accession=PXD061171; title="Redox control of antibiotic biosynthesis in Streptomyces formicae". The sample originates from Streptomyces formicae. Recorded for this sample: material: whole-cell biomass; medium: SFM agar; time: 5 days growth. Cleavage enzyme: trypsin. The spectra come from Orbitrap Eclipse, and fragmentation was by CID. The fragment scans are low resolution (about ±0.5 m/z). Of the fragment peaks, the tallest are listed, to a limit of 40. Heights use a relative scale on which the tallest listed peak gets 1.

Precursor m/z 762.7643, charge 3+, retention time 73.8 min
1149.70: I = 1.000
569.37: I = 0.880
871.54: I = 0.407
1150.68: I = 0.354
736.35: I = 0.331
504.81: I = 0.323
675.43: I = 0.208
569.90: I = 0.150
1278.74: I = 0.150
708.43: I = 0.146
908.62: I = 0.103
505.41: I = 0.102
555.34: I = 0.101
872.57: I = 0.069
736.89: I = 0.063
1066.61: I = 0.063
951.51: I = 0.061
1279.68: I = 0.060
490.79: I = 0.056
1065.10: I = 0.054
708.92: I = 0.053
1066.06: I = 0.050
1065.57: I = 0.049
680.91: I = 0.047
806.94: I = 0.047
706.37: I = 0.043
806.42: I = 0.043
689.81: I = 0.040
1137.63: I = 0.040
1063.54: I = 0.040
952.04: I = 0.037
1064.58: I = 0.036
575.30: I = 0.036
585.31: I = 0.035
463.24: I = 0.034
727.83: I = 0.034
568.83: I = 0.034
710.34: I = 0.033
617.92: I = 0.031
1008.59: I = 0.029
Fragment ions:
* 504.81 = b7²⁺
* 569.37 = b8²⁺
* 585.31 = y5
* 617.92 = b9²⁺
* 675.43 = b4
* 680.91 = b11-H2O²⁺
* 689.81 = b11²⁺
* 708.43 = y13²⁺
* 806.42 = y15²⁺
* 871.54 = b6
* 872.57 = b6 13C
* 908.62 = y8
* 951.51 = b16²⁺
* 1008.59 = b7
* 1137.63 = b8
* 1149.70 = y11
* 1150.68 = y11 13C
* 1278.74 = y12
* 1279.68 = y12 13C
Rank 1: [TMTpro]-LGAEPVHEPGSPLLAEPIR
Conf.: 90%
Modified residues: a TMTpro tag on the N-terminus | Calculated monoisotopic mass: 2285.2704 Da | Mass error: +0.3 ppm | Explained intensity: 74% | Cleavages seen: 8 of 18 | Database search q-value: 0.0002 | Taxon: Streptomyces formicae | Order not fixed by the main ion series: L1-E4, P5-V6, G10-S11, P12-L14, A15-E16, P17-R19